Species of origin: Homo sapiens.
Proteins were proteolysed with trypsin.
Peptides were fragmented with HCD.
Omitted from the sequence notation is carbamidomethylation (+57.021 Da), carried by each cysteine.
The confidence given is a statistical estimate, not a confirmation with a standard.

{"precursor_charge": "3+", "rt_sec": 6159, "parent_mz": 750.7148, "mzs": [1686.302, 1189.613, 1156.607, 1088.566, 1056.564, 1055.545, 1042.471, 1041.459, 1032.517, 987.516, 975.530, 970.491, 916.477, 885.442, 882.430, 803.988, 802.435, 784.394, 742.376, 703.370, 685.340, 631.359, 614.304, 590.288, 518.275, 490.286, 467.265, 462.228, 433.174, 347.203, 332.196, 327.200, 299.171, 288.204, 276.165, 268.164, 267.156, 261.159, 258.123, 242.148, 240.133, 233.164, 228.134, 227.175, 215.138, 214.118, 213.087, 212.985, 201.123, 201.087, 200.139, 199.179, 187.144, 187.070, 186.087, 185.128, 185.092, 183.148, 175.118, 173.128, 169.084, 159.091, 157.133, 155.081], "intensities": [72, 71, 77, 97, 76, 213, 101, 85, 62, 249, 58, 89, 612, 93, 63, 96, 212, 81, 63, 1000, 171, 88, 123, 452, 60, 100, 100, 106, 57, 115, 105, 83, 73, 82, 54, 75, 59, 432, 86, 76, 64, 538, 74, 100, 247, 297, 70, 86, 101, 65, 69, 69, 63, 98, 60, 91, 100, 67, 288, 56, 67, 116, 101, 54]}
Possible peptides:
#1 FLAWLTEAETTANVLQDATR: firm
Elemental formula: C100H156N26O33
Mass error: -4.5 ppm
Intensity explained: 67%
Bond coverage: 15 of 19
Source protein: Dystrophin (DMD, P11532)
Protein positions: 2701-2720
Taxon: Homo sapiens
Observed mass: 2249.123 Da
Peak labels:
mz,ion
703.370,y(6)
916.477,y(8)
233.164,a(2)
590.288,y(5)
261.159,b(2)
214.118,internal NV
175.118,y(1)
987.516,y(9)
215.138,internal LT
802.435,y(7)
159.091,immonium W
347.203,y(3)
462.228,y(4)
332.196,b(3)
157.133,internal LA-28
187.070,internal DA
1088.566,y(10)
185.128,internal LA
970.491,y(9)-17
631.359,b(5)
258.123,internal AW
327.200,internal NVL
242.148,internal LQ
1189.613,y(11)
201.087,internal EA
187.144,internal LT-28
518.275,b(4)
186.087,internal AN
276.165,y(2)